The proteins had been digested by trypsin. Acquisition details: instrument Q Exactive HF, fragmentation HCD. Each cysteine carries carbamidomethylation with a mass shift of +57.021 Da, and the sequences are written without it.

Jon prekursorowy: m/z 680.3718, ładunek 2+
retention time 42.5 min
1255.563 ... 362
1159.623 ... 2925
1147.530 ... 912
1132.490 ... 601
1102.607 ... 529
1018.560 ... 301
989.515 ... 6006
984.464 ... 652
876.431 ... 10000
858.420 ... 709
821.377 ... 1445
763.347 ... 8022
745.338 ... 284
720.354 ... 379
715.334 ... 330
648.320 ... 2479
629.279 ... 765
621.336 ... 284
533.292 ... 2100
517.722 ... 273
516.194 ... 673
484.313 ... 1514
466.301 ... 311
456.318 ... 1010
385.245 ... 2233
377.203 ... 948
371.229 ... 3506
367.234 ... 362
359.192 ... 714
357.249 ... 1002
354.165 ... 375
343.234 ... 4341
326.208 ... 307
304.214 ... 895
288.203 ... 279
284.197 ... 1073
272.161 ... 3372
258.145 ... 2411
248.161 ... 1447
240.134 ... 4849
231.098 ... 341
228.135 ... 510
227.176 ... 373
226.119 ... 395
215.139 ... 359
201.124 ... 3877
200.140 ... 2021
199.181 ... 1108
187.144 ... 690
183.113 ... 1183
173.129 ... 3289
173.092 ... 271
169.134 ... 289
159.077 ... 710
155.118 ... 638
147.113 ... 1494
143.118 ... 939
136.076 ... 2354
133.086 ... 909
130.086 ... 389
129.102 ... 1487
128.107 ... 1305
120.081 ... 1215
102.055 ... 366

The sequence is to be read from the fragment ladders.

Precursor neutral mass is 1358.729 Da (m/z 680.3718, charge state 2+).

The y ladder begins at 19.018 (water plus a proton) and is read from the C-terminus:
y1 147.113: +128.095 = K
y2 248.161: +101.048 = T
y3 377.203: +129.042 = E
y? 533.292: +156.089 = a gap consistent with R, or G + V
y? 648.320: +115.028 = D
y? 763.347: +115.027 = a mass that would fit D
y? 876.431: +113.084 = L/I
y? 989.515: +113.084 = L/I
y? 1102.607: +113.092 = L/I
y? 1159.623: +57.016 = G
Last y -> MH+ (whole peptide): 200.11 = a gap consistent with L/I + S, or T + V

From the N-terminus, the b series, with one proton (1.007) as its origin:
b2 201.124: +200.117 = a gap consistent with L/I + S, or T + V
b3 258.145: +57.021 = G
b4 371.229: +113.084 = L/I
b5 484.313: +113.084 = L/I

Putting the steps together: [200.117]GLLL[115.027]D[156.089]ETK. This is not a full sequence. Each L may be isoleucine.

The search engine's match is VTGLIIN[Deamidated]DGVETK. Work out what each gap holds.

200.117 Da is VT, whose residues add up to 200.116.
115.027 Da is N[Deamidated], whose residues add up to 115.027.
156.089 Da is GV, whose residues add up to 156.090.
The peptide's calculated mass is 1358.729 Da.

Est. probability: 0.99
Identified fragments:
immonium E: 102.055
y1-H2O: 129.102
y1-NH3: 130.086
y1: 147.113
int(TG): 159.077
a2: 173.129
b2-H2O: 183.113
int(LI-CO): 199.181
b2: 201.124
int(LI): 227.176
int(ET): 231.098
b3-H2O: 240.134
y2: 248.161
b3: 258.145
int(TGL): 272.161
int(GLI): 284.197
a4: 343.234
y3-H2O: 359.192
b4: 371.229
y3: 377.203
int(TGLI): 385.245
a5: 456.318
b5-H2O: 466.301
b5: 484.313
y5: 533.292
y6: 648.320
y7-H2O: 745.338
y7: 763.347
y8-H2O: 858.420
y8: 876.431
y9: 989.515
y10: 1102.607
y11: 1159.623